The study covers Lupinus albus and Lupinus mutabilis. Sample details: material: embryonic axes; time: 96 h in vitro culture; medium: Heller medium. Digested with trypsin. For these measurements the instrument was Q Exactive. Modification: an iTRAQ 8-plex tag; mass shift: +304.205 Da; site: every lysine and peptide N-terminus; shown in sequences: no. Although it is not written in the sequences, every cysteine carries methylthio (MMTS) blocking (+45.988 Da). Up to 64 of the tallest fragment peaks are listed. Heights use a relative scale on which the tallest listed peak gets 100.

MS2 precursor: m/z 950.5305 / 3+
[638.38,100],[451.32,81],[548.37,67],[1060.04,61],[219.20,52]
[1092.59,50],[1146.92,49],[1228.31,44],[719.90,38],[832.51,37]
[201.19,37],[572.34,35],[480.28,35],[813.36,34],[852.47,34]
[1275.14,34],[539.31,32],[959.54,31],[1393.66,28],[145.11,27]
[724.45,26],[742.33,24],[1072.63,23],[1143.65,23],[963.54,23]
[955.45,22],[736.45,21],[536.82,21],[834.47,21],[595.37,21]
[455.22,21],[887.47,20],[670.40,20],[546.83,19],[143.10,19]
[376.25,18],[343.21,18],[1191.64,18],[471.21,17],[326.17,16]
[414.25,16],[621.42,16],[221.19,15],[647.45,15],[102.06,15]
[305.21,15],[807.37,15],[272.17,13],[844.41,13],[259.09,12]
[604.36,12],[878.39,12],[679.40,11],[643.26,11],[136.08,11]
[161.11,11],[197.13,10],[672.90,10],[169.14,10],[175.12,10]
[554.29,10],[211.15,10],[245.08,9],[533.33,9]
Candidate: EVAVGQAIAITVEDANDIDAVK (confidence 90%)
Molecular formula: C110[13C]14H209N31[15N]2O42
Theoretical neutral mass: 2848.5643 Da
Precursor mass error: +1.9 ppm
Intensity explained: 17%
Protein match: Acetyltransferase component of pyruvate dehydrogenase complex (Lalb_Chr21g0313141, A0A6A5LH68)
Observed mass: 2848.570 Da
Annotation:
[638.38,100] "?",[451.32,81] "y1",[548.37,67] "?",[1060.04,61] "?",[219.20,52] "?"
[1092.59,50] "?",[1146.92,49] "?",[1228.31,44] "?",[719.90,38] "?",[832.51,37] "y5-NH3"
[201.19,37] "?",[572.34,35] "?",[480.28,35] "?",[813.36,34] "?",[852.47,34] "?"
[1275.14,34] "?",[539.31,32] "?",[959.54,31] "b7",[1393.66,28] "?",[145.11,27] "?"
[724.45,26] "?",[742.33,24] "?",[1072.63,23] "b8",[1143.65,23] "b9",[963.54,23] "?"
[955.45,22] "?",[736.45,21] "y4",[536.82,21] "?",[834.47,21] "?",[595.37,21] "?"
[455.22,21] "?",[887.47,20] "?",[670.40,20] "?",[546.83,19] "?",[143.10,19] "?"
[376.25,18] "?",[343.21,18] "?",[1191.64,18] "?",[471.21,17] "?",[326.17,16] "?"
[414.25,16] "?",[621.42,16] "y3",[221.19,15] "?",[647.45,15] "?",[102.06,15] "?"
[305.21,15] "whole tag",[807.37,15] "?",[272.17,13] "?",[844.41,13] "?",[259.09,12] "?"
[604.36,12] "b3",[878.39,12] "?",[679.40,11] "?",[643.26,11] "?",[136.08,11] "?"
[161.11,11] "?",[197.13,10] "?",[672.90,10] "?",[169.14,10] "?",[175.12,10] "?"
[554.29,10] "?",[211.15,10] "?",[245.08,9] "?",[533.33,9] "b2"